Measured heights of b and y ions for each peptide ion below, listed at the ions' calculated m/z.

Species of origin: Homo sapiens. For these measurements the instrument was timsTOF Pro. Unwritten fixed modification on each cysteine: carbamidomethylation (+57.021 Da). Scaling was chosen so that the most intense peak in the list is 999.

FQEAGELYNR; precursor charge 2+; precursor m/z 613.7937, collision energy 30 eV
<pre>
276.134:314 "b2"
289.162:463 "y2"
405.177:479 "b3"
452.225:448 "y3"
476.214:448 "b4"
565.309:288 "y4"
662.278:422 "b6"
694.352:371 "y5"
751.373:999 "y6"
822.410:844 "y7"
951.453:844 "y8"
</pre>

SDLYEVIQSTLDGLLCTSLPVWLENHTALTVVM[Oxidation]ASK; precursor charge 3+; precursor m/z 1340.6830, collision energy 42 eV
<pre>
316.150:489 "b3"
452.217:860 "y4"
479.214:583 "b4"
551.286:503 "y5"
608.256:787 "b5"
650.354:343 "y6"
707.325:839 "b6"
708.861:999 "y13++"
751.402:503 "y7"
765.403:773 "y14++"
820.409:759 "b7"
858.443:737 "y15++"
907.977:649 "y16++"
948.467:452 "b8"
956.503:904 "y17++"
1013.046:759 "y18++"
1035.499:211 "b9"
1056.562:554 "y19++"
1136.547:248 "b10"
1328.695:518 "y24++"
1386.209:299 "y25++"
1493.275:452 "y27++"
1600.820:467 "y29++"
</pre>

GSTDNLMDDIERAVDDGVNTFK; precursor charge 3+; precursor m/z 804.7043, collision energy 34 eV
<pre>
361.135:153 "b4"
395.229:480 "y3"
509.272:999 "y4"
588.262:244 "b6"
665.362:191 "y6"
675.836:397 "y12++"
732.378:808 "y13++"
759.349:579 "b14++"
780.389:595 "y7"
789.892:915 "y14++"
847.405:526 "y15++"
895.416:198 "y8"
912.925:701 "y16++"
969.467:526 "y17++"
1026.489:869 "y18++"
1084.002:747 "y19++"
1134.526:595 "y20++"
</pre>